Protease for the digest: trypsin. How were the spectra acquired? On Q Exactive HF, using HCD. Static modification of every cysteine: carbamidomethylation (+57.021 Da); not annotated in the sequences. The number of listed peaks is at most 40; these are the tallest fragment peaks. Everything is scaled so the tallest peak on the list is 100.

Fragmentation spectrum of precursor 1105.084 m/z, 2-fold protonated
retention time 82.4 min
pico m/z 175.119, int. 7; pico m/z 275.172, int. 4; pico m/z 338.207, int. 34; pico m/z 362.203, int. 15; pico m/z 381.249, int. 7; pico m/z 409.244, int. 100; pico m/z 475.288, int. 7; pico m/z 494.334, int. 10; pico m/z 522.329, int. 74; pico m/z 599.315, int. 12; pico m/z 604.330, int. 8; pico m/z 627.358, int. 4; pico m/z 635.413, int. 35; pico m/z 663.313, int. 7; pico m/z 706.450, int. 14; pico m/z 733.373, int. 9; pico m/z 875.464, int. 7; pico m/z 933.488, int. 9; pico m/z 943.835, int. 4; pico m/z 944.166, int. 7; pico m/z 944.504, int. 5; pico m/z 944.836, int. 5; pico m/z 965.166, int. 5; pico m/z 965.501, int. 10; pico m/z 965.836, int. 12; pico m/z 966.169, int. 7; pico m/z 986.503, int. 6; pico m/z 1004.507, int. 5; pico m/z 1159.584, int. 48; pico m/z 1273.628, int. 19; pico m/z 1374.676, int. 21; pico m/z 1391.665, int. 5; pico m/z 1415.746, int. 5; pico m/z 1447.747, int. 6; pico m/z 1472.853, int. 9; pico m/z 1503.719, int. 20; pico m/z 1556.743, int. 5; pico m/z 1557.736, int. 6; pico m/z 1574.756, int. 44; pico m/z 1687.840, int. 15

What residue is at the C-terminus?
Lysine (K)

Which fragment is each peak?
y2 +QK = 275.172, y3 +S = 362.203, y4 +L = 475.288, y5 +E = 604.330, y6 +E = 733.373, y8 +SL = 933.488, y10 +PE = 1159.584, y11 +N = 1273.628, y12 +T = 1374.676, y13 +E = 1503.719, y14 +A = 1574.756, y15 +I = 1687.840, b3 +[Gln->pyro-Glu]-QLL = 338.207, b4 +A = 409.244, b5 +L = 522.329, b6 +I = 635.413, b7 +A = 706.450, y14-H2O = 1556.743, y14-NH3 = 1557.736, a4 = 381.249, a5 = 494.334

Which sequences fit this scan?
[Gln->pyro-Glu]-QLLALIAETNPESLEELSQK (0.99)

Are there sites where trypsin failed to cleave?
No site was missed.

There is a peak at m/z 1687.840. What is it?
The annotation at m/z 1687.840 is y15, which stands for the last 15 residues (IAETNPESLEELSQK), charge 1+.

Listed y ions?
y2, y3, y4, y5, y6, y8, y10, y11, y12, y13, y14 and y15.